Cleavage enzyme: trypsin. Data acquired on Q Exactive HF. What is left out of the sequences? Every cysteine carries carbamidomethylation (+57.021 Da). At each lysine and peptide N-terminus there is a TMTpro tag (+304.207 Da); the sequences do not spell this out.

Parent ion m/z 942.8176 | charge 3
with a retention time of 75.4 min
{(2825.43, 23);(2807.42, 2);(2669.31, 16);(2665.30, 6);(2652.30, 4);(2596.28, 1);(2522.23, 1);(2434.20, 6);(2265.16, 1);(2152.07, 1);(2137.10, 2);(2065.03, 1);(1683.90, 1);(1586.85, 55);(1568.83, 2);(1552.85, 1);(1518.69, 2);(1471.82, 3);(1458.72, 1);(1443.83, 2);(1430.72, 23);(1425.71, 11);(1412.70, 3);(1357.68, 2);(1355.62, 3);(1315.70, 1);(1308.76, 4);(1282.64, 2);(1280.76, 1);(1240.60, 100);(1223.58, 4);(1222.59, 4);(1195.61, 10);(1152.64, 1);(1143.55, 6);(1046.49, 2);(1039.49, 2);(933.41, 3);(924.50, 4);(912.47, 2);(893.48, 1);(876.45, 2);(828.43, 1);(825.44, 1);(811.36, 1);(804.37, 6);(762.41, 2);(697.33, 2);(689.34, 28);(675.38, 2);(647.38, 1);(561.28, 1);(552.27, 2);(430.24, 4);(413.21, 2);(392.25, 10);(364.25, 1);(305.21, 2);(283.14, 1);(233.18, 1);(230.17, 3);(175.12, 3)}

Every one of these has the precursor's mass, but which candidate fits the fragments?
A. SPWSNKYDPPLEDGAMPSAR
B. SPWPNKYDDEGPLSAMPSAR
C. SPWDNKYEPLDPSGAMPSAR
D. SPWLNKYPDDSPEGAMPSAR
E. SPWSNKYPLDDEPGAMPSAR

The answer is A.

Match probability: 0.99
Ion assignments: 1240.60 [y12]; 1586.85 [b8]; 689.34 [y7]; 392.25 [b1]; 804.37 [y8]; 1143.55 [y11]; 1308.76 [b6]; 430.24 [y4]; 1222.59 [y12-H2O]; 1223.58 [y12-NH3]; 1471.82 [b7]; 1355.62 [y13]; 175.12 [y1]; 933.41 [y9]; 675.38 [b3]; 305.21 [tag ion]; 413.21 [y4-NH3]; 1046.49 [y10]; 1568.83 [b8-H2O]; 1282.64 [b18-NH3++]; 876.45 [b5]; 1443.83 [a7]; 762.41 [b4]; 1518.69 [y14]; 552.27 [internal PPLED]; 364.25 [a1]; 825.44 [internal NKYD]; 561.28 [y5]; 1280.76 [a6]; 2152.07 [y17]; 647.38 [a3]; 1683.90 [b9]; 2065.03 [y16]